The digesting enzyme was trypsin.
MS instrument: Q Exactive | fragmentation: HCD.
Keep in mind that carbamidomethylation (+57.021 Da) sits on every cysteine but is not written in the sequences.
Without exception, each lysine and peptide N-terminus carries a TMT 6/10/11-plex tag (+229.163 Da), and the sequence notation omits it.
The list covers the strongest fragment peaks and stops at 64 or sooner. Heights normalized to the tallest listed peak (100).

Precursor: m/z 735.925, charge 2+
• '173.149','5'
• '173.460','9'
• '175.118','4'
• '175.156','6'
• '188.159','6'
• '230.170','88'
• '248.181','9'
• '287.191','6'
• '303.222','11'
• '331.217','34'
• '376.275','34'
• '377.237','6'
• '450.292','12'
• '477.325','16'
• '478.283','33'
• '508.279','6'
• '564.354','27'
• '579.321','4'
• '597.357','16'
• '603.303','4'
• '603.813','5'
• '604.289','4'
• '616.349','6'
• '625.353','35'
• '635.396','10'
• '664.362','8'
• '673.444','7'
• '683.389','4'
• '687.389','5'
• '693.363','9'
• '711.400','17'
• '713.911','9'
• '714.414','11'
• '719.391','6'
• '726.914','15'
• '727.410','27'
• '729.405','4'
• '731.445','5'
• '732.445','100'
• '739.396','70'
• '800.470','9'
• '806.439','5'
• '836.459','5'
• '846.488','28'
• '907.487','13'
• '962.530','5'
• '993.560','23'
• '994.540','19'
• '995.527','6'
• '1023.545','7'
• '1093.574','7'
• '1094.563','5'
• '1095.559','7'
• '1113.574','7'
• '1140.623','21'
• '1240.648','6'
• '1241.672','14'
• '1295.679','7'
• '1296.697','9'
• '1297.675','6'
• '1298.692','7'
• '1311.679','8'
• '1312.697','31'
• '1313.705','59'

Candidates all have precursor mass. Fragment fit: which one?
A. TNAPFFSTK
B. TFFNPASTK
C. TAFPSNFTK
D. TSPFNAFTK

The answer is B. The b and y ions that match come to 8 for A, 14 for B, 5 for C and 5 for D.

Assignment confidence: very likely
Fragment ions:
* 732.445 = y5
* 230.170 = whole tag
* 739.396 = b4
* 625.353 = b3
* 376.275 = y1
* 331.217 = b1
* 478.283 = b2
* 846.488 = y6
* 727.410 = parent-NH3^2
* 564.354 = y3
* 993.560 = y7
* 1140.623 = y8
* 711.400 = a4
* 597.357 = a3
* 477.325 = y2
* 726.914 = parent-H2O^2
* 907.487 = b6
* 450.292 = a2
* 303.222 = a1
* 635.396 = y4
* 1095.559 = b8